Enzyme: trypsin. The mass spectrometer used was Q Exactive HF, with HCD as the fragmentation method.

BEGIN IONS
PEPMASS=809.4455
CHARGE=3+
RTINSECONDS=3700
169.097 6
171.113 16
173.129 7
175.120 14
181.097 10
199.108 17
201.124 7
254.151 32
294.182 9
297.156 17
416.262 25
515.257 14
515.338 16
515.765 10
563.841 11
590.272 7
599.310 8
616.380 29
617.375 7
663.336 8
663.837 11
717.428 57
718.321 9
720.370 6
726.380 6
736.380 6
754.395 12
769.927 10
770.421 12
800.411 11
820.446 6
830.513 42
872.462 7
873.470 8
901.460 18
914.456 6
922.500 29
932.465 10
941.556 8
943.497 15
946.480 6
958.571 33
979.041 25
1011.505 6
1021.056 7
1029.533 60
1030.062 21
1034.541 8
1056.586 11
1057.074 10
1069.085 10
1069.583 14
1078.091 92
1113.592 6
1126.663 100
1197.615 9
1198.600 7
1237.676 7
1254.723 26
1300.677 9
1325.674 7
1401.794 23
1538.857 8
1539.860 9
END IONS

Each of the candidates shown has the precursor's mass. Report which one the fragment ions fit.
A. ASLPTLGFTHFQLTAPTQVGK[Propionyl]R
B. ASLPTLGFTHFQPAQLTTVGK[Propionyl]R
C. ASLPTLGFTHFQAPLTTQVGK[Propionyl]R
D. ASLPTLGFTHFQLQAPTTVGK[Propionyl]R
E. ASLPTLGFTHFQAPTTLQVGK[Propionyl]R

B; ASLPTLGFTHFQPAQLTTVGK[Propionyl]R.

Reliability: 0.90
Labelled peaks: y1 at 175.120; y3 at 416.262; y4 at 515.338; y5 at 616.380; y6 at 717.428; y7 at 830.513; y8 at 958.571; y10 at 1126.663; y10²⁺ at 563.841; y11 at 1254.723; y12 at 1401.794; y13 at 1538.857; y13²⁺ at 769.927; y14²⁺ at 820.446; y16²⁺ at 922.500; y17²⁺ at 979.041; y19²⁺ at 1078.091; b12 at 1300.677; b20²⁺ at 1034.541; y18-NH3²⁺ at 1021.056; y19-H2O²⁺ at 1069.085; y19-NH3²⁺ at 1069.583; b3-H2O at 254.151; b14-NH3²⁺ at 726.380; int(PA) at 169.097; int(LG) at 171.113; int(SL-CO) at 173.129; int(PT-H2O) at 181.097; int(PT) at 199.108; int(SL) at 201.124; int(QPA) at 297.156; y13 13C at 1539.860